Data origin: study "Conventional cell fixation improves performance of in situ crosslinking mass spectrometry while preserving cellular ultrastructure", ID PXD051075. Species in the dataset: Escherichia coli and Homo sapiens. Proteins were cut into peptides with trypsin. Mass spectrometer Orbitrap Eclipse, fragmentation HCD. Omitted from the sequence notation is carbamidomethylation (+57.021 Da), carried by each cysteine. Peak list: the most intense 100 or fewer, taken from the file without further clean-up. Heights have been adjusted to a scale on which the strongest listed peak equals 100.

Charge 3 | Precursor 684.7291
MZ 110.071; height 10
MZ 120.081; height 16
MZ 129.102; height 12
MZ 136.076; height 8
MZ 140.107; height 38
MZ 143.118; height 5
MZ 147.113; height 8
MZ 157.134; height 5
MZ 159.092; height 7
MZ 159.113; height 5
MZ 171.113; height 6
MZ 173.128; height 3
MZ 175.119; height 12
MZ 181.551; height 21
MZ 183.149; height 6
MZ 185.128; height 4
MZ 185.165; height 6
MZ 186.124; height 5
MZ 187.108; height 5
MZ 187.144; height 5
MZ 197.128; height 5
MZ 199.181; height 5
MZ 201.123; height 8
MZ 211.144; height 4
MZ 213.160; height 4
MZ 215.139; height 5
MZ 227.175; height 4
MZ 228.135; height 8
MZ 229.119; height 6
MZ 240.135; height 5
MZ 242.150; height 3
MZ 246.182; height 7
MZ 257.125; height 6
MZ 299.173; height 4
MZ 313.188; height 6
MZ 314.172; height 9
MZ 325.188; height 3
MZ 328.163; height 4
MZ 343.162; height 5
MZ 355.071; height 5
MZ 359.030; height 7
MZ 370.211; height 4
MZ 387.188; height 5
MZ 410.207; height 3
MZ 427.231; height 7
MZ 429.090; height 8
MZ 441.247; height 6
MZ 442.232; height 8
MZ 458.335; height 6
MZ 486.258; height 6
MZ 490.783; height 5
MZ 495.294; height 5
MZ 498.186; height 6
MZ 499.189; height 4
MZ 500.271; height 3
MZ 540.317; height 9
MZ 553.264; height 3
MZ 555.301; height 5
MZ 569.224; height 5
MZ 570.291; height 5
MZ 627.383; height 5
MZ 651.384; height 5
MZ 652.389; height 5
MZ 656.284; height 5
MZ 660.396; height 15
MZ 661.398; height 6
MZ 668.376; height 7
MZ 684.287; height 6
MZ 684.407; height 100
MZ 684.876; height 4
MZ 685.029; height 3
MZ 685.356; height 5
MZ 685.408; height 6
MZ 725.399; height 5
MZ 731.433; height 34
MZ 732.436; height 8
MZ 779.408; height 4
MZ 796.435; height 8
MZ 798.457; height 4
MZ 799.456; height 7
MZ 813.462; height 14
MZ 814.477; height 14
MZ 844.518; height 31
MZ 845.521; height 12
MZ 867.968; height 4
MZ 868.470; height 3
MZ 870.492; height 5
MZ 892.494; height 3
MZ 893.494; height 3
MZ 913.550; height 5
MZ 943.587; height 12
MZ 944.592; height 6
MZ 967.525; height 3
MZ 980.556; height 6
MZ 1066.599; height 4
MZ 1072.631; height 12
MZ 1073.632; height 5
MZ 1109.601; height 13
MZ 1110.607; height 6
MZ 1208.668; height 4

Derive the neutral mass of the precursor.
2051.165 Da [(m/z − 1.00728) × 3].

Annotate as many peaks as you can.
129.102: y1-H2O+; 143.118: a2+; 147.113: y1+; 171.113: b2+; 173.128: y3++; 228.135: b3+; 246.182: y2+; 257.125: int(GAQ); 299.173: b4+; 313.188: int(AQI); 328.163: int(AGAQ); 370.211: int(QIQ); 387.188: int(LASD); 410.207: b5-NH3+; 427.231: b5+; 441.247: int(AQIQ); 442.232: int(GAK(prop)E); 458.335: y4+; 490.783: b10++; 540.317: b6+; 555.301: b11++; 660.396: y6+; 661.398: y6+ isotope; 668.376: b7+; 725.399: b8+; 731.433: y7+; 732.436: y7+ isotope; 779.408: b9-NH3+; 796.435: b9+; 844.518: y8+; 845.521: y8+ isotope; 943.587: y9+; 944.592: y9+ isotope; 980.556: b10+; 1072.631: y10+; 1073.632: y10+ isotope; 1109.601: b11+; 1110.607: b11+ isotope; 1208.668: b12+

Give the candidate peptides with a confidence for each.
VAGAQIQGAK(prop)EVLASDLVVK 0.90

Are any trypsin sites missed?
None present.

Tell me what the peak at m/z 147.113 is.
Assignment for m/z 147.113: y1+, i.e. the last residue (K), charge 1+.

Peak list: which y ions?
y1, y2, y3, y4, y6, y7, y8, y9 and y10.